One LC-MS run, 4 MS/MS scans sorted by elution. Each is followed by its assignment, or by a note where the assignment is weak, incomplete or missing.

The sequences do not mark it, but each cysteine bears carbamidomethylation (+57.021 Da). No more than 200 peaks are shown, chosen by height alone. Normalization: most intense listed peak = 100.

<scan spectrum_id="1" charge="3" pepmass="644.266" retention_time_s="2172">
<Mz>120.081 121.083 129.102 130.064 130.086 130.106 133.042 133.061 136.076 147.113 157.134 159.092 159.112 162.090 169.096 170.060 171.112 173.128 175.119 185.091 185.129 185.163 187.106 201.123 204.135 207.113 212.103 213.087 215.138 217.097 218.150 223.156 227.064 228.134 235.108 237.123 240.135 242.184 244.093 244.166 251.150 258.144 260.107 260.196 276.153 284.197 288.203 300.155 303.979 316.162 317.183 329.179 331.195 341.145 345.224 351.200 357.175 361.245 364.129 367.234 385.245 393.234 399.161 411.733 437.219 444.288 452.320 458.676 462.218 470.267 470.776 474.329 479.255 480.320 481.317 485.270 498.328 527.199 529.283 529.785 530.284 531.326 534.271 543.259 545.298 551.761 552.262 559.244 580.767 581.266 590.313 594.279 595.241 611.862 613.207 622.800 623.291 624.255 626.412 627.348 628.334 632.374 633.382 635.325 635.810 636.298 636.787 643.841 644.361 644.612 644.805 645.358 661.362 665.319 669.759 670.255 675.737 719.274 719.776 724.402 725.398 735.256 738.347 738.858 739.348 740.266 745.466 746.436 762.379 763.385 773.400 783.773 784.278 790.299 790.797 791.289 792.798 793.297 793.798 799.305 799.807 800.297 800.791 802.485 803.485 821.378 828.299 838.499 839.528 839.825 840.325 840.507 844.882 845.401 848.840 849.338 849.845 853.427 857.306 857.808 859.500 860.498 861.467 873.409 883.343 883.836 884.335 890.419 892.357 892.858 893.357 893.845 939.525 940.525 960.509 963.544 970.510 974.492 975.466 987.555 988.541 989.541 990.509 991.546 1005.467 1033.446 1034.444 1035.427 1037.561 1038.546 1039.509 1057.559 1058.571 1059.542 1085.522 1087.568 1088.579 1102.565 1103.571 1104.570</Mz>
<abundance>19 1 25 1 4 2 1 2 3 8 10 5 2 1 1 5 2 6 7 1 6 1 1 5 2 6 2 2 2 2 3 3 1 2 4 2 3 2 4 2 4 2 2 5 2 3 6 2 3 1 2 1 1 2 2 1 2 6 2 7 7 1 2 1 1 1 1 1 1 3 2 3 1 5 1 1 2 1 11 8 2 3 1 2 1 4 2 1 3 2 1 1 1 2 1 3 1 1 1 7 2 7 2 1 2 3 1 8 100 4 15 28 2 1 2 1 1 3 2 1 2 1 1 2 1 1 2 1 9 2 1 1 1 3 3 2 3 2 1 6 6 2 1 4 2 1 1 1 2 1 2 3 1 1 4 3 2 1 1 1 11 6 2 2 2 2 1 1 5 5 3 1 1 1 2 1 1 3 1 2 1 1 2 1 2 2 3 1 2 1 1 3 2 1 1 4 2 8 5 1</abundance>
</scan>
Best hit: FSVCVLGDQQHCDEAK, carrying a calcium ion in place of two protons (+37.947 Da) at an undetermined site
Certainty: highly likely
From protein: Large ribosomal subunit protein uL1 (RPL10A, P62906)
Organism: Homo sapiens
Identified fragments:
imm(F) 120.081
imm(F) isotope 121.083
y1-H2O+ 129.102
y1-NH3+ 130.086
y1-H2O+ isotope 130.106
imm(C(cam)) 133.042
y1+ 147.113
y2-NH3+ 201.123
a2+ 207.113
b2-H2O+ 217.097
y2+ 218.150
b2+ 235.108
b3-H2O+ 316.162
y3-H2O+ 329.179
y15+++ 595.241
b11++ 636.298
y11++ 669.759
y11++ isotope 670.255
y13-H2O++ 790.299
y13-H2O++ isotope 790.797
b13++ 792.798
b13++ isotope 793.297
b13++ 2nd isotope 793.798
y13++ 799.305
y13++ isotope 799.807
y14-NH3++ 840.325
y14++ 848.840
y14++ isotope 849.338
y14++ 2nd isotope 849.845
y15-H2O++ 883.343
y15++ 892.357
y15++ isotope 892.858
y15++ 2nd isotope 893.357

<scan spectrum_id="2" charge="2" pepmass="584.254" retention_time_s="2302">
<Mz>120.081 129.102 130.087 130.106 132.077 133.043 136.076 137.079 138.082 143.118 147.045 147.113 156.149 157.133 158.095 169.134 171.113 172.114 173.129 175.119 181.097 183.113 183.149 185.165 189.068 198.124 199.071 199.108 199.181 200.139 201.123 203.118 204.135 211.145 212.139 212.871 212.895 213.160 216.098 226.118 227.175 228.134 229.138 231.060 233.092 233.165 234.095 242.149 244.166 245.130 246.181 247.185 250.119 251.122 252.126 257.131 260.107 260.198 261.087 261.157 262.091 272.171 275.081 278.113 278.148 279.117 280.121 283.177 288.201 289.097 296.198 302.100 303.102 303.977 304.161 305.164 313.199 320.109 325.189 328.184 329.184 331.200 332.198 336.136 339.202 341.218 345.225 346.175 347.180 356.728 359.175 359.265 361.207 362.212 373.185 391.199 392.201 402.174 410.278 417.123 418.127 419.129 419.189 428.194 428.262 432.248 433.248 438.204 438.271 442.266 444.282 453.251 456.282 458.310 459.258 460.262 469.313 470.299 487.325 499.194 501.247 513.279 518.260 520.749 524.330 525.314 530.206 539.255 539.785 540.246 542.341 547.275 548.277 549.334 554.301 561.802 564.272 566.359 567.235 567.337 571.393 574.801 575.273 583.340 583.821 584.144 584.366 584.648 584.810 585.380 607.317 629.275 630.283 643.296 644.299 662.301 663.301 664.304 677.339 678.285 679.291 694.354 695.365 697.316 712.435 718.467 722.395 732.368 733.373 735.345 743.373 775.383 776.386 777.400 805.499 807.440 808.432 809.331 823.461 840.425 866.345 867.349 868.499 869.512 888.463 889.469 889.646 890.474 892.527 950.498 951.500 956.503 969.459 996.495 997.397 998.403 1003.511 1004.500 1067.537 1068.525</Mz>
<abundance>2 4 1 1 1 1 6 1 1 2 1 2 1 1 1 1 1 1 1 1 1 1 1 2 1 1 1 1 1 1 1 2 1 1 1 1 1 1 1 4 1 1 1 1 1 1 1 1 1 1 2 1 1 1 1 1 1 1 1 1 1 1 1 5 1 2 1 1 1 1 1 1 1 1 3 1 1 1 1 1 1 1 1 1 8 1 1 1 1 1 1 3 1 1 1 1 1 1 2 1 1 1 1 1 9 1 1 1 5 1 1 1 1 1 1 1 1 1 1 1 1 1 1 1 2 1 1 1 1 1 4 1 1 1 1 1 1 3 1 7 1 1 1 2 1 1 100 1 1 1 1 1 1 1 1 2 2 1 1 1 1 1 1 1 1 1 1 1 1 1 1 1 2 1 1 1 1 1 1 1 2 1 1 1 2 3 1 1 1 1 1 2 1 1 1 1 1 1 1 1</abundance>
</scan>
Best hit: GLMGMCVN[Deamidated]ER
Certainty: highly likely
Calculated monoisotopic mass: 1166.4882 Da
Cleavages seen: 8 of 9
From protein: Peptidyl-prolyl cis-trans isomerase FKBP10 (FKBP10, Q96AY3)
Organism: Homo sapiens
Stretches of unproven order: G1-L2
Identified fragments:
imm(C(cam)) 133.043
a2+ 143.118
y1-NH3+ 158.095
b2+ 171.113
b2+ isotope 172.114
y1+ 175.119
y2+ 304.161
y2+ isotope 305.164
b4+ 359.175
y3+ 419.189
y8++ 499.194
y4+ 518.260
y5+ 678.285
y5+ isotope 679.291
y6+ 809.331
y7+ 866.345
y7+ isotope 867.349
y8+ 997.397
y8+ isotope 998.403

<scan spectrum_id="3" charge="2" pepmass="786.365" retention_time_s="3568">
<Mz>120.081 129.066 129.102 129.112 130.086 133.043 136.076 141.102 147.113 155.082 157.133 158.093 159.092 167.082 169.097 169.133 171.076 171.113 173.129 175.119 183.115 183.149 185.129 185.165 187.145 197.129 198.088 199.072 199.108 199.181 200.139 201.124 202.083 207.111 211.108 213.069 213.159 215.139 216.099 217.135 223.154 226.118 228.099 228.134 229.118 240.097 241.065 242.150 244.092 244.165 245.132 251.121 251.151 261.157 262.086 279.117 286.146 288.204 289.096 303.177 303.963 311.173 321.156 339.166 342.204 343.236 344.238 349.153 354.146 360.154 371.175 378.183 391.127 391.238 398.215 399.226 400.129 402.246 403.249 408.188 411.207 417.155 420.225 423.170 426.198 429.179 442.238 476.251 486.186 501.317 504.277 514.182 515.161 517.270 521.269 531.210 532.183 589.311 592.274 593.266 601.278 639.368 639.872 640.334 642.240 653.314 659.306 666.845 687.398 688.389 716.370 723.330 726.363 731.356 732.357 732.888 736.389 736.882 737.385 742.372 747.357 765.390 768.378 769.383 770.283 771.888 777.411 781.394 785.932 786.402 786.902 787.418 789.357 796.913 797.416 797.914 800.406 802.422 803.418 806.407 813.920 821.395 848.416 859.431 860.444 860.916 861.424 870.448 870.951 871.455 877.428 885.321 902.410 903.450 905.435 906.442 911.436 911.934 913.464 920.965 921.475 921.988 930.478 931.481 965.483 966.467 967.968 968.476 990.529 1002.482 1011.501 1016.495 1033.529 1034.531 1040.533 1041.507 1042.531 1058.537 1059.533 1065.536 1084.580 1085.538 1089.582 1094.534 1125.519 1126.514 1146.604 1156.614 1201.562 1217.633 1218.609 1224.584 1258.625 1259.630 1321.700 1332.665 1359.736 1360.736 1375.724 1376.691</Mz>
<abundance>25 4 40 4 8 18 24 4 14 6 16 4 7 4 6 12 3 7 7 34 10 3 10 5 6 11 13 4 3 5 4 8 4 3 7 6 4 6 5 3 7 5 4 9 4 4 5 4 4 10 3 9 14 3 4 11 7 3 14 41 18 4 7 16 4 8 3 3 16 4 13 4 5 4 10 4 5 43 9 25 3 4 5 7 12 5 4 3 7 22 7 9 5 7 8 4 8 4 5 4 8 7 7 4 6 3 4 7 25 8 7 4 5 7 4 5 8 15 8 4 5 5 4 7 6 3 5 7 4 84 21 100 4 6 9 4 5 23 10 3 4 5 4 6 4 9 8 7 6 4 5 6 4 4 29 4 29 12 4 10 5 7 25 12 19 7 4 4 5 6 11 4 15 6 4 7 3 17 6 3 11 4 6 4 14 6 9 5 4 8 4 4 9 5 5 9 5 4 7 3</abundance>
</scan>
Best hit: unidentified

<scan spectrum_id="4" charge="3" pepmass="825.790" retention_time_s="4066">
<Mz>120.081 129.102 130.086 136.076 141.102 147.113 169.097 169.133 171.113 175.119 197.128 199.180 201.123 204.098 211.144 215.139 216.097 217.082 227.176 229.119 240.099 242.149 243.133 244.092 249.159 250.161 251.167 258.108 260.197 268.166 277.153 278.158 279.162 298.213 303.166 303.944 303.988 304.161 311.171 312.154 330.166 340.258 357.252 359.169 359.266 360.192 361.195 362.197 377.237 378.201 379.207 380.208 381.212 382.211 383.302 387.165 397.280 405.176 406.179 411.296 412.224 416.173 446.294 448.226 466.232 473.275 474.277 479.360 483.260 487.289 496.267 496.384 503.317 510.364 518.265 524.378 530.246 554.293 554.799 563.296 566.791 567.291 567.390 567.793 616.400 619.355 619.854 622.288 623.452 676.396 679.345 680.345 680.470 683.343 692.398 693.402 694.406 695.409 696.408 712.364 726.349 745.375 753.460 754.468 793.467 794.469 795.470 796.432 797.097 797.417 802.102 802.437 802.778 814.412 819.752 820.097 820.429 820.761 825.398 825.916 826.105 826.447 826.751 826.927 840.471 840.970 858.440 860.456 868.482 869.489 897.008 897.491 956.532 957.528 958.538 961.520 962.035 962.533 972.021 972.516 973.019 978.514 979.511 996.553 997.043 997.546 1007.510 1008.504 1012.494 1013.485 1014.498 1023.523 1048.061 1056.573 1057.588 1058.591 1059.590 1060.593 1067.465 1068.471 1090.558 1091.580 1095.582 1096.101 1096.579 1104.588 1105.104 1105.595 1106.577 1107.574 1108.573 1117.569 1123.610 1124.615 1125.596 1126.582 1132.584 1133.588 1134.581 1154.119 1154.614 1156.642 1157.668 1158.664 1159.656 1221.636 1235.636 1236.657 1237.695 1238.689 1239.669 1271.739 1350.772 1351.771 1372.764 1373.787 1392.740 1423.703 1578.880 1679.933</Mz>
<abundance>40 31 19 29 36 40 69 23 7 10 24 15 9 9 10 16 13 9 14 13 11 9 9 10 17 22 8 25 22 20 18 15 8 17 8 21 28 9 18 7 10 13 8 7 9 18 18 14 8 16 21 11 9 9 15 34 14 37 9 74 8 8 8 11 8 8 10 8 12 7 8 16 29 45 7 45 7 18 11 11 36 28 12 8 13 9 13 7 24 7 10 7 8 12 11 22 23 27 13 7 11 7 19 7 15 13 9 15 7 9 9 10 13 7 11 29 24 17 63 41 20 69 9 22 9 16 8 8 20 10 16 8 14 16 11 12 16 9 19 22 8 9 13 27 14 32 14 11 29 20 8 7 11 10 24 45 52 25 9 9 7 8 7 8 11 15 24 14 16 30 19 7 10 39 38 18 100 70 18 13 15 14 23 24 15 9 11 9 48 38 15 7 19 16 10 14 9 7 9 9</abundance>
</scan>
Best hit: APVNTAELTDLLIQQN[Deamidated]HIGSVIK
Certainty: almost certain
Calculated monoisotopic mass: 2474.3381 Da
Cleavages seen: 21 of 22
From protein: BRCA2 and CDKN1A-interacting protein (BCCIP, Q9P287)
Organism: Homo sapiens
Stretches of unproven order: N4-T5
Identified fragments:
y1-H2O+ 129.102
y1-NH3+ 130.086
a2+ 141.102
y1+ 147.113
b2+ 169.097
y4-NH3++ 215.139
y2+ 260.197
b3+ 268.166
internal PVN 311.171
internal LTD-H2O 312.154
internal LTD 330.166
internal LLI 340.258
y3+ 359.266
y7++ 377.237
y4+ 446.294
b5-NH3+ 466.232
b5+ 483.260
y5+ 503.317
b6+ 554.293
y6+ 616.400
y11++ 619.355
y11++ isotope 619.854
b7+ 683.343
y7+ 753.460
y7+ isotope 754.468
b8+ 796.432
y22+++ 802.102
y22+++ isotope 802.437
y22+++ 2nd isotope 802.778
precursor-NH3+++ 820.097
precursor-NH3+++ isotope 820.429
precursor-NH3+++ 2nd isotope 820.761
y15++ 840.471
y15++ isotope 840.970
y8+ 868.482
y8+ isotope 869.489
y16++ 897.008
y17++ 961.520
b18-NH3++ 978.514
y9-NH3+ 979.511
y9+ 996.553
b10+ 1012.494
y20-H2O++ 1095.582
y20-NH3++ 1096.101
y20++ 1104.588
y10-H2O+ 1106.577
b11-H2O+ 1107.574
b11-H2O+ isotope 1108.573
y10+ 1124.615
b11+ 1125.596
y21++ 1154.119
y21++ isotope 1154.614
b12-NH3+ 1221.636
y11+ 1237.695
y11+ isotope 1238.689
y12+ 1350.772
y12+ isotope 1351.771
y14+ 1578.880
y15+ 1679.933

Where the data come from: organism=Homo sapiens. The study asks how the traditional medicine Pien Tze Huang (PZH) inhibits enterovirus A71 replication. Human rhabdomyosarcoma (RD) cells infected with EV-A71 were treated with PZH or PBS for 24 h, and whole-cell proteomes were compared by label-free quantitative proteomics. Recorded for this sample: strain: RD cell line; EV-A71 strain H; material: cells; medium: DMEM with 2% FBS; treatment: EV-A71 infection + Pien Tze Huang; dose: 20 µg/mL Pien Tze Huang; MOI 0.01; time: 24 h. Protease used: trypsin. Instrument used: Q Exactive HF. Fragmentation used: HCD.